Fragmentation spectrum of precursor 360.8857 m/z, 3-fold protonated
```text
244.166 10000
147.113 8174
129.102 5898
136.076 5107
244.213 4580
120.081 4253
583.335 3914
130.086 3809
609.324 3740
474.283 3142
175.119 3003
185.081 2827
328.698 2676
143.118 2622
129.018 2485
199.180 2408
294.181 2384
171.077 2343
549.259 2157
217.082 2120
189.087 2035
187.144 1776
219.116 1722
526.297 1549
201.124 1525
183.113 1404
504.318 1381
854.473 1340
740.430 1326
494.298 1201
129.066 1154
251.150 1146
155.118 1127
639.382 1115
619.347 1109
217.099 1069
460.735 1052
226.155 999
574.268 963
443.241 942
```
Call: IINTLHIEK 0.99
Modifications: none
Theoretical neutral mass: 1079.6339 Da
Precursor error: +1.3 ppm
Bonds covered: 5 of 8
Protein match: Axoneme-associated protein mst101 (EHI_049670, C4LUG8)
Taxon: Entamoeba histolytica
Order not shown by the fragments: H6-E8
Identified fragments: 147.113 (y1), 129.102 (y1-H2O), 130.086 (y1-NH3), 199.180 (a2), 526.297 (y4), 854.473 (y7), 740.430 (y6), 639.382 (y5)

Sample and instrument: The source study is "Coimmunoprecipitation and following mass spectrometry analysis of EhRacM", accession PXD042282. The sample derives from Entamoeba histolytica HM-1:IMSS. Sample conditions: strain: HM-1:IMSS; material: trophozoites; genotype: empty vector (pEhEx-HA mock); treatment: DSP crosslinking; medium: BIS medium; extract: anti-HA co-immunoprecipitation eluate. Proteins were cut into peptides with trypsin. MS used: Orbitrap Fusion Lumos.